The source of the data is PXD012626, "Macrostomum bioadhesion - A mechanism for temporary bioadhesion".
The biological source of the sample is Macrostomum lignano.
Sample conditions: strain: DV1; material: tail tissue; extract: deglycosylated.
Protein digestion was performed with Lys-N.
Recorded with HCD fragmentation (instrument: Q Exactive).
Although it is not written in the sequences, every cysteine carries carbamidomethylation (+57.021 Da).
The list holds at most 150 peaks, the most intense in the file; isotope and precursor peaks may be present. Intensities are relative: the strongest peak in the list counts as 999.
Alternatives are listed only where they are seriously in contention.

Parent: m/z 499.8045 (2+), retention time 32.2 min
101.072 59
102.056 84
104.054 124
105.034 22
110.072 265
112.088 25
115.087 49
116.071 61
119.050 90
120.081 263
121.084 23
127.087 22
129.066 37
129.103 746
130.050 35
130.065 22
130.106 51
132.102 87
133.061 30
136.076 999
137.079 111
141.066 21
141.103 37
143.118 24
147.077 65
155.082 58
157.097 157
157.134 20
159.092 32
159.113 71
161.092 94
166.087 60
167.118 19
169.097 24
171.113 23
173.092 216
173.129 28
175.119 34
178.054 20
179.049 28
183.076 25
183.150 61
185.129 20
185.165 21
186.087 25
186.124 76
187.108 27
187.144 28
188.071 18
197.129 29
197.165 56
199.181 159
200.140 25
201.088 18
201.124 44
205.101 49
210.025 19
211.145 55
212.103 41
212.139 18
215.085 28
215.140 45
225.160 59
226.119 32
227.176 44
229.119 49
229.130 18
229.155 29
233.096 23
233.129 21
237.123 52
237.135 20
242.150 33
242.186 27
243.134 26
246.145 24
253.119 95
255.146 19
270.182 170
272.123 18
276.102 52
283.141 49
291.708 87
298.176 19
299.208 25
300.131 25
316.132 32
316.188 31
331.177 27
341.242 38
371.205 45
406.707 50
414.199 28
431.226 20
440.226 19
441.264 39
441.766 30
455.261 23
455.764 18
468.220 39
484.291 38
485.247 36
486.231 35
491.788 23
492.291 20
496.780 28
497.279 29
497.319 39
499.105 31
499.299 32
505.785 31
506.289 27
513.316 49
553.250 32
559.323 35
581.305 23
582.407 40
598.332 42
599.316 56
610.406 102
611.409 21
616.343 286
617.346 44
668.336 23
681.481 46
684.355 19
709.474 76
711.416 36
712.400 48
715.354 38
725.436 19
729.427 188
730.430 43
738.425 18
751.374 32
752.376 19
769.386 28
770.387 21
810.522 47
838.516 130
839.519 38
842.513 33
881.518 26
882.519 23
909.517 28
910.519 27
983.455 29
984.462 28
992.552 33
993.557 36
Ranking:
* GVIIGKGGANI 0.99
Modifications: none; Monoisotopic mass: 997.5920 Da; Precursor mass error: +2.4 ppm; Explained intensity: 25%; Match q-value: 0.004; Peptide ends: one end was not made by the enzyme; Order not shown by the fragments: G1-V2, G7-A9
Fragment assignments:
| m/z | ion |
|---|---|
| 132.102 | y1 |
| 246.145 | y2 |
| 431.226 | y5 |
| 559.323 | y6 |
| 616.343 | y7 |
| 729.427 | y8 |
| 842.513 | y9 |
| 157.097 | b2 |
| 270.182 | b3 |
| 229.119 | y2-NH3 |
| 414.199 | y5-NH3 |
| 599.316 | y7-NH3 |
| 712.400 | y8-NH3 |
| 129.103 | a2 |
| 242.186 | a3 |
| 186.087 | internal GGA |
| 299.208 | internal IGK |
| 300.131 | internal GGAN |
| 130.106 | a2 isotope |
| 617.346 | y7 isotope |
| 730.430 | y8 isotope |